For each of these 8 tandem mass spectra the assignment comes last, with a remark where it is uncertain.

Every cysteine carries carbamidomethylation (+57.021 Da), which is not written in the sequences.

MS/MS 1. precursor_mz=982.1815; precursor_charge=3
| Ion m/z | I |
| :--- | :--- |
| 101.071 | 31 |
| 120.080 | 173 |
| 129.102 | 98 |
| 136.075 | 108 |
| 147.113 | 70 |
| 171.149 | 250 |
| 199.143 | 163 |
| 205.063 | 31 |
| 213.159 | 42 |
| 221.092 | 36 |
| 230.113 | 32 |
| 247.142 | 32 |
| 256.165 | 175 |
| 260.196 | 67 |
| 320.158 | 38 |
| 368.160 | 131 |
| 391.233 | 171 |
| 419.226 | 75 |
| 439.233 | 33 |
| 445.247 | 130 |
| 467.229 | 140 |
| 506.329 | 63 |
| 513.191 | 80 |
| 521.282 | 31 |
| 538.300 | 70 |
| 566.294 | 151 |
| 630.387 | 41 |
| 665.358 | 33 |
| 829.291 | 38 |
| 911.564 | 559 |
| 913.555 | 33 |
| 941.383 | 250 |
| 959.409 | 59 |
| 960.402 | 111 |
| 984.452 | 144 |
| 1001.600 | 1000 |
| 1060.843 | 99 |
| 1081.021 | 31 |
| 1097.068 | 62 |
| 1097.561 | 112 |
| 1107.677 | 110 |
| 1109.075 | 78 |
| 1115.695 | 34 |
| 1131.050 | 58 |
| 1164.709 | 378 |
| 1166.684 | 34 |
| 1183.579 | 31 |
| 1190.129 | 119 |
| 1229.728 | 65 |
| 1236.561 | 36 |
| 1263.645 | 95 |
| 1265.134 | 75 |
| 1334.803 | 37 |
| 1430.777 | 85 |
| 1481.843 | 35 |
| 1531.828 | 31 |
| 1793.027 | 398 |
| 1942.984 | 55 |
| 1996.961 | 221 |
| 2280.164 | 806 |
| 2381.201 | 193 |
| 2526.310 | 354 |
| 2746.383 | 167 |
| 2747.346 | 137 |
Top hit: no peptide assigned

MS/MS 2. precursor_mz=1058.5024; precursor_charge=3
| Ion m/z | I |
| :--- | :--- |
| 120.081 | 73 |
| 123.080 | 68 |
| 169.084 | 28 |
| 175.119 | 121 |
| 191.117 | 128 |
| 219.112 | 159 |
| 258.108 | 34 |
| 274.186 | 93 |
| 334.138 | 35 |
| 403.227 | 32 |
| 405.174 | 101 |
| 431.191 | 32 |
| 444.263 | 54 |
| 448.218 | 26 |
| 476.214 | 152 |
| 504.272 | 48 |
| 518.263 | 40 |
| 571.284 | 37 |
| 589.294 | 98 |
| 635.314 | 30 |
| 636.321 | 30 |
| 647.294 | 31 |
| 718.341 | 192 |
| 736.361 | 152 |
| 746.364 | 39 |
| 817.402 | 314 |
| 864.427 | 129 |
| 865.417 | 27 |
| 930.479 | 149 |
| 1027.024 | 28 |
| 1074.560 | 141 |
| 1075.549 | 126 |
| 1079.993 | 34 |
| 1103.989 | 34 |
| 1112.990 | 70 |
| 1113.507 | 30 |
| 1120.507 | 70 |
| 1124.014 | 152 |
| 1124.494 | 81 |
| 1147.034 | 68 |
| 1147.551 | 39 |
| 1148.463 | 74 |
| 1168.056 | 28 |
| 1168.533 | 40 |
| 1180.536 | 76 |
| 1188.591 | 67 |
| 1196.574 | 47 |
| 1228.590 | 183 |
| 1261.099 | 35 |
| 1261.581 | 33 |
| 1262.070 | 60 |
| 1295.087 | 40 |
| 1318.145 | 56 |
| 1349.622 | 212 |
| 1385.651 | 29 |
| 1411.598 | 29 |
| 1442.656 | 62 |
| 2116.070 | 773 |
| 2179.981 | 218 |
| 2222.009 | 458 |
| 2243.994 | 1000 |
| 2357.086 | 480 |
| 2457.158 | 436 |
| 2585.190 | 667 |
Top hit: AFADALEVIPMALSENSGM[+15.9949]NPIQTMTEVR with a sodium ion in place of a proton (+21.982 Da) (unlocalised) - 75%; AFADALEVIPM[+15.9949]ALSENSGMNPIQTMTEVR plus a sodium ion in place of a proton (+21.982 Da), site not determined - 10%
The peaks do not settle the modification site.
Assignments for the leading candidate: 120.08 (imm F), 175.12 (y1), 191.12 (a2), 219.11 (b2), 258.11 (ADA internal), 274.19 (y2), 334.14 (FAD internal), 403.23 (y3), 405.17 (b4), 448.22 (a5), 476.21 (b5), 504.27 (y4), 571.28 (b6-H2O), 589.29 (b6), 635.31 (y5), 718.34 (b7), 736.36 (y6), 817.40 (b8), 864.43 (y7), 930.48 (b9), 1074.56 (y9), 1113.51 (y20-H2O++), 1188.59 (y10), 1196.57 (y22-CH4SO++), 1228.59 (y22++), 1349.62 (y24++), 1442.66 (y26++), 2179.98 (b21-NH3), 2243.99 (y20), 2357.09 (y21), 2585.19 (y23)

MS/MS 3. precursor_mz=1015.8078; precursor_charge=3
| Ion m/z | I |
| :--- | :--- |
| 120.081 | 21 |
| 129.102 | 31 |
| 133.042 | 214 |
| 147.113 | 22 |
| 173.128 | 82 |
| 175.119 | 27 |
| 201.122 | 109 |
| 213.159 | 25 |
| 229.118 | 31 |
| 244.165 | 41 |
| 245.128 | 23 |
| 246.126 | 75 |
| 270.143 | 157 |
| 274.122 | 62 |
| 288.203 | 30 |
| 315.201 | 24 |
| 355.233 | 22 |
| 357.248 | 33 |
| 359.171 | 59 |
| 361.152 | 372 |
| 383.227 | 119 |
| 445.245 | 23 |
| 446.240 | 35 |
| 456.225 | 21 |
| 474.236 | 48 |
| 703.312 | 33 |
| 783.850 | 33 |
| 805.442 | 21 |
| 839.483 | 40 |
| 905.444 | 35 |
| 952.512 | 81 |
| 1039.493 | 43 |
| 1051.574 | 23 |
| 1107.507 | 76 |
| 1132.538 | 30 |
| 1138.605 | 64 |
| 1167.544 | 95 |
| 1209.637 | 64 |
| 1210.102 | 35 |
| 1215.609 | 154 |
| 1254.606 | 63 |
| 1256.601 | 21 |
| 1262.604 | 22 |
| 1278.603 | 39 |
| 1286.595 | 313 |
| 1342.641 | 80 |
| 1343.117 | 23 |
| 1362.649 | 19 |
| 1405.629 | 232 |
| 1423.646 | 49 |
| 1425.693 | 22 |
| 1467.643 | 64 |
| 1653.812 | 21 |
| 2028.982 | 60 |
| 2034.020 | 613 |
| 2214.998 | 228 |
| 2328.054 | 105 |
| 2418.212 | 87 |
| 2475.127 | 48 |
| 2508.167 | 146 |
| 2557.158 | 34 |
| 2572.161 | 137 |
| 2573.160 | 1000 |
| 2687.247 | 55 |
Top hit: unknown

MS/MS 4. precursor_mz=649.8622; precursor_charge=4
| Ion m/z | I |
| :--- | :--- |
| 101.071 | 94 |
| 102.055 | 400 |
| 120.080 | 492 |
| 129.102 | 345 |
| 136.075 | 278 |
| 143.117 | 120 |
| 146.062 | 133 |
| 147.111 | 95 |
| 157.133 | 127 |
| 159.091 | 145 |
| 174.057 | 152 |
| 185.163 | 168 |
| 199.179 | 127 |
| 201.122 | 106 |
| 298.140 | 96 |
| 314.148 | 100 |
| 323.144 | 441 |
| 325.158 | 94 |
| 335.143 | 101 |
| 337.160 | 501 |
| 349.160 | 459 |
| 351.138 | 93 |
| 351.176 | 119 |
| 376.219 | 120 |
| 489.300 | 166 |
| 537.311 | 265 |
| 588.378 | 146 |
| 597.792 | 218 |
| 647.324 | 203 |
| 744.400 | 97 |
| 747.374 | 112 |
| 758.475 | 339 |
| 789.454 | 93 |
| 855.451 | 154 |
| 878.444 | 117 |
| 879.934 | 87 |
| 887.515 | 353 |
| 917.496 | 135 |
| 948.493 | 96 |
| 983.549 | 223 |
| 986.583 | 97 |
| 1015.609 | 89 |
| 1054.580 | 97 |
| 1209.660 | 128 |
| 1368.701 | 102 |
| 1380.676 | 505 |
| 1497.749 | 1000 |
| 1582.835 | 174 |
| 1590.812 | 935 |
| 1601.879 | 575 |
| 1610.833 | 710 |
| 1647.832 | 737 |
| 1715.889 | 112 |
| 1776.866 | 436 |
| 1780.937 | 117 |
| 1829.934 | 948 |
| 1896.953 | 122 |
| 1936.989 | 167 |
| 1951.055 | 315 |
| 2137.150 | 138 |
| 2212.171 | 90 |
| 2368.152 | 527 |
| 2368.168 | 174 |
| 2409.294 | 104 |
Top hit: IVK[+68.0262]KLGGTIDDCELVEGLVLTQK - 15%; IVKK[+68.0262]LGGTIDDCELVEGLVLTQK - 15%
The peaks do not settle the modification site.
Assignments for the leading candidate: 101.07 (imm Q), 102.06 (imm E), 129.10 (y1-H2O), 147.11 (y1), 185.16 (a2), 376.22 (y3), 489.30 (y4), 588.38 (y5), 758.48 (y7), 855.45 (b15++), 887.52 (y8), 948.49 (b17++), 986.58 (y9), 1054.58 (b19++), 1368.70 (b12), 1497.75 (b13), 1582.84 (a14), 1610.83 (b14)

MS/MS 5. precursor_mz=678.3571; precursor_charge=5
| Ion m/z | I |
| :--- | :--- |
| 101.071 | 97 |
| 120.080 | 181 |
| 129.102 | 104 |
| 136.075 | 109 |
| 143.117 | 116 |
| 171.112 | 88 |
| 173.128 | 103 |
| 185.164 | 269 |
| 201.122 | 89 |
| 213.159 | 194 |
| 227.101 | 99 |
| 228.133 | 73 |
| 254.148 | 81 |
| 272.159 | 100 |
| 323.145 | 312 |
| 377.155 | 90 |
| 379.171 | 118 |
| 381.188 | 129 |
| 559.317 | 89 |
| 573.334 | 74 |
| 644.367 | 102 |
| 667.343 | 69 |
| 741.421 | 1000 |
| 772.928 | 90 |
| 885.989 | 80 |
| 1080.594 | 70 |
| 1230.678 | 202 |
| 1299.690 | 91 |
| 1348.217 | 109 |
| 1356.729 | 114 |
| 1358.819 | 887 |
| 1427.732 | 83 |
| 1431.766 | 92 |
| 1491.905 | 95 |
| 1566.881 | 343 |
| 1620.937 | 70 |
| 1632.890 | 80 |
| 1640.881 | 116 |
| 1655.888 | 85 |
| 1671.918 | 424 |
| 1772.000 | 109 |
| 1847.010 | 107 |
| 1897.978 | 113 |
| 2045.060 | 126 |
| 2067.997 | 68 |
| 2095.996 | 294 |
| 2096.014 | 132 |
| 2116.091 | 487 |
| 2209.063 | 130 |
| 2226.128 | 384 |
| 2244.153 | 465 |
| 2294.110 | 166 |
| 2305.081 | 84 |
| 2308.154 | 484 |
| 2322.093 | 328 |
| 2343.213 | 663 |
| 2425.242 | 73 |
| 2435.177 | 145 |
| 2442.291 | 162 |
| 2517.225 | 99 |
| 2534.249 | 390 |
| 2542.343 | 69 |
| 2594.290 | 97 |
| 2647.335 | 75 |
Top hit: VLLSLEHGVW[+31.9898]APNLHFHNPNPEIPALLDGR - 30%
Assignments: 120.08 (imm F), 185.16 (a2), 213.16 (b2), 573.33 (y5), 644.37 (y6), 741.42 (y7), 1080.59 (y10), 2308.15 (b20), 2517.23 (b22-NH3), 2534.25 (b22), 2647.34 (b23)

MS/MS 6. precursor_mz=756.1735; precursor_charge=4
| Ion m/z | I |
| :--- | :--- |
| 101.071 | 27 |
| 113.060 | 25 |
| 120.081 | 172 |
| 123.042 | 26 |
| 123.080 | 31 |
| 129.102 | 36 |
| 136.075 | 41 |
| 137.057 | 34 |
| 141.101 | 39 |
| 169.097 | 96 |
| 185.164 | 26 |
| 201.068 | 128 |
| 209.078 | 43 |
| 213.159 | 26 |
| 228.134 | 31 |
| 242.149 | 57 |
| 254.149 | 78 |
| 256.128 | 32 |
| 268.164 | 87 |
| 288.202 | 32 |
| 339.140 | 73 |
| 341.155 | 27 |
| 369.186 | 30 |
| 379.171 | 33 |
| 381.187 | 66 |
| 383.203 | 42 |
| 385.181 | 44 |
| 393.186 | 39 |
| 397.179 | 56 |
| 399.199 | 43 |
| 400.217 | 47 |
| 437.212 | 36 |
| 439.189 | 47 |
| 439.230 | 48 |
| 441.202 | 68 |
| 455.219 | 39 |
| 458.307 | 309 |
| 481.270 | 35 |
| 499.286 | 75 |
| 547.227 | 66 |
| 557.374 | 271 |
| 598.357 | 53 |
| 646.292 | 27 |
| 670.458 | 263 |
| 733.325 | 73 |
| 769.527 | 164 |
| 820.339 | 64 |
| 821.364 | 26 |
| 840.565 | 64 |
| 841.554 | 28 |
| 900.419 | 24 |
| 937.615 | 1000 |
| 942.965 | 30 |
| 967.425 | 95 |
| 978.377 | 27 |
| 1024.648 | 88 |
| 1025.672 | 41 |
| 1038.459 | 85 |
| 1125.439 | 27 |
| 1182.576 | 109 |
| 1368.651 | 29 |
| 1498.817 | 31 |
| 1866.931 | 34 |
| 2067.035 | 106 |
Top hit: GTIQVVTQGTSLK[+68.0262]NAGTCLSPAVIVGLLR - 30%
Assignments: 101.07 (imm Q), 141.10 (PA-CO internal), 169.10 (PA internal), 185.16 (VI-CO internal), 213.16 (VI internal), 228.13 (QV internal), 242.15 (IQ internal), 254.15 (b3-H2O), 256.13 (SPA internal), 268.16 (PAV internal), 288.20 (y2), 400.22 (b4), 439.23 (K[+68.0262]NAG internal), 458.31 (y4), 481.27 (b5-H2O), 499.29 (b5), 557.37 (y5), 598.36 (b6), 670.46 (y6), 769.53 (y7), 840.57 (y8), 937.62 (y9), 942.97 (b18++), 1024.65 (y10), 1866.93 (b18-H2O), 2067.04 (b20-H2O)

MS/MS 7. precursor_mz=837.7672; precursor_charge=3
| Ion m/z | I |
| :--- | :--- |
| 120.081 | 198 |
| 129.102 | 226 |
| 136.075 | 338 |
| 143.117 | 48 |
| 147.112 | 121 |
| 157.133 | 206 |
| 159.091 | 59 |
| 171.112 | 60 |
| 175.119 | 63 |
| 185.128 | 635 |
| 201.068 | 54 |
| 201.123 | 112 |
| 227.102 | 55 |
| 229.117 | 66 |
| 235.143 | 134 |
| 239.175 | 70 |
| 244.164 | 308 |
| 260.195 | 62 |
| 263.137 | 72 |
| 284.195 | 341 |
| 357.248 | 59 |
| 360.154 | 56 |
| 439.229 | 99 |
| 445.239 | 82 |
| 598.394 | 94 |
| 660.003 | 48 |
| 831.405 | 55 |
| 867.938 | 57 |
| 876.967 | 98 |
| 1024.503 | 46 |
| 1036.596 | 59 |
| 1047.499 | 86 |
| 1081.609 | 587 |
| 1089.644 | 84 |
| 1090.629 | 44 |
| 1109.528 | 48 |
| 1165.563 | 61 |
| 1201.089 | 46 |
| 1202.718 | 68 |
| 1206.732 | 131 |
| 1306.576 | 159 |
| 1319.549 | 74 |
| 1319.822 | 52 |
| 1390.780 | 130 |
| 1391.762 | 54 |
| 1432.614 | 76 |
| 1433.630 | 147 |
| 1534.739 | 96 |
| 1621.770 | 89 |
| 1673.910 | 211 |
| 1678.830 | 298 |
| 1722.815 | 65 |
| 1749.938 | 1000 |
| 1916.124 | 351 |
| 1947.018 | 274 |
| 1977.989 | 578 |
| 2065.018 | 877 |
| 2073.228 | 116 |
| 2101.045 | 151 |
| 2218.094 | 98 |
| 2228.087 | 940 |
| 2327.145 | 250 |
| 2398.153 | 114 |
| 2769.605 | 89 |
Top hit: not identified

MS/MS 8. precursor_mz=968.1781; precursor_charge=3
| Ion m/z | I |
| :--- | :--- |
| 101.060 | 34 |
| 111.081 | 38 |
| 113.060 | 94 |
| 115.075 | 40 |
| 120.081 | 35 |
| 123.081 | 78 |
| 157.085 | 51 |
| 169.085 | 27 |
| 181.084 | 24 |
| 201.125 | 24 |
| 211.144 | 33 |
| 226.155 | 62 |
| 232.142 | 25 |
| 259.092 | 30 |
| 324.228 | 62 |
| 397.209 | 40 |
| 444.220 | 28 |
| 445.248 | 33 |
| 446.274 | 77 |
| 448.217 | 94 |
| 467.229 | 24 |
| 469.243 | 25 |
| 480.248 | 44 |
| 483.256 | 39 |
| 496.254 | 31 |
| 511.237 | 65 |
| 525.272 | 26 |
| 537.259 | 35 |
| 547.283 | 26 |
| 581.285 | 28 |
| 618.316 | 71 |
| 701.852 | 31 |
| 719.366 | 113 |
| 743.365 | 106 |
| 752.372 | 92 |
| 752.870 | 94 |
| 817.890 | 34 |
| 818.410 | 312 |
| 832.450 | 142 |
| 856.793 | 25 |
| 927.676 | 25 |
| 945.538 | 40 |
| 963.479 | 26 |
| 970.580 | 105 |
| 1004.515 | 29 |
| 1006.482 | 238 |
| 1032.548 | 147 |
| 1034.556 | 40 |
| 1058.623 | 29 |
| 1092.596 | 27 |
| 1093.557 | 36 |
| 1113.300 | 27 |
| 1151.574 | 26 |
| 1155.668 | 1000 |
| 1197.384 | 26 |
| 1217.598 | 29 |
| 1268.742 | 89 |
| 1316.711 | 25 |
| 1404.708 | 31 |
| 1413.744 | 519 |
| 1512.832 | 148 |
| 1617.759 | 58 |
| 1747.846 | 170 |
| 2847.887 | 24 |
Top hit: CGPK[+68.0262]PPPGFPGLETMLPLLLTAVSEGR - 45%
Assignments: 120.08 (imm F), 211.14 (LP internal), 232.14 (y2), 324.23 (LPL internal), 397.21 (PGLE internal), 448.22 (y4), 496.25 (PPPGF internal), 511.24 (b4), 547.28 (y5), 618.32 (y6), 701.85 (b13++), 719.37 (y7), 743.37 (b14-H2O++), 752.37 (b14++), 752.87 (b14++ iso1), 817.89 (b15++), 832.45 (y8), 945.54 (y9), 1006.48 (b9), 1058.62 (y10), 1092.60 (b20++), 1155.67 (y11), 1268.74 (y12), 1617.76 (b15-NH3), 1747.85 (b16)

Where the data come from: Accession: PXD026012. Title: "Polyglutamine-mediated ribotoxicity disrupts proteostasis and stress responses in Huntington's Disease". The study covers Homo sapiens and Mus musculus. Proteolysis was carried out with trypsin. Fragment peaks have been charge-reduced to 1+ wherever their charge could be determined.